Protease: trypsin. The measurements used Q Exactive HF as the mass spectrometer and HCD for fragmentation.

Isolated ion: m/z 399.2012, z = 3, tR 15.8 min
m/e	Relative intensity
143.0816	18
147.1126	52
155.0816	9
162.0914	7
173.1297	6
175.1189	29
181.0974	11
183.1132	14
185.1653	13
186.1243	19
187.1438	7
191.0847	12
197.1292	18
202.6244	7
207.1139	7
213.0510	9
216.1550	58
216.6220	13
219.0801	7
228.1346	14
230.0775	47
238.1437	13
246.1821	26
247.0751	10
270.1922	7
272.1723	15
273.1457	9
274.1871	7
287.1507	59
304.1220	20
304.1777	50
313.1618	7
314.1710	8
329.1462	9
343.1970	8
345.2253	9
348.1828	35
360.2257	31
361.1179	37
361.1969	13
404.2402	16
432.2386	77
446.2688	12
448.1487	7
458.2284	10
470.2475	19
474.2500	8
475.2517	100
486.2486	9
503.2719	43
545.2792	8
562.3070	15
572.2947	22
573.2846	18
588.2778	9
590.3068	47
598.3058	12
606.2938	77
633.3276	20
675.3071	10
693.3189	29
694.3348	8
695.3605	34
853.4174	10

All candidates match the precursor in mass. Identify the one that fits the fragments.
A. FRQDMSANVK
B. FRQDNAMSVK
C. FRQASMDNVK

Option C. Ion matches (b and y): 6 for A, 5 for B and 11 for C.

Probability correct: 0.99
Fragment assignments:
147.1126	y1
191.0847	internal-SM-CO
216.6220	b3++
219.0801	internal-SM
230.0775	internal-DN
246.1821	y2
247.0751	internal-MD
287.1507	b2-NH3
304.1777	b2
329.1462	internal-DNV
343.1970	y3-NH3
360.2257	y3
361.1179	internal-MDN
404.2402	a3
432.2386	b3
448.1487	internal-SMDN
458.2284	y4-NH3
475.2517	y4
486.2486	b4-NH3
503.2719	b4
572.2947	b5-H2O
573.2846	b5-NH3
588.2778	y5-H2O
590.3068	b5
606.2938	y5
693.3189	y6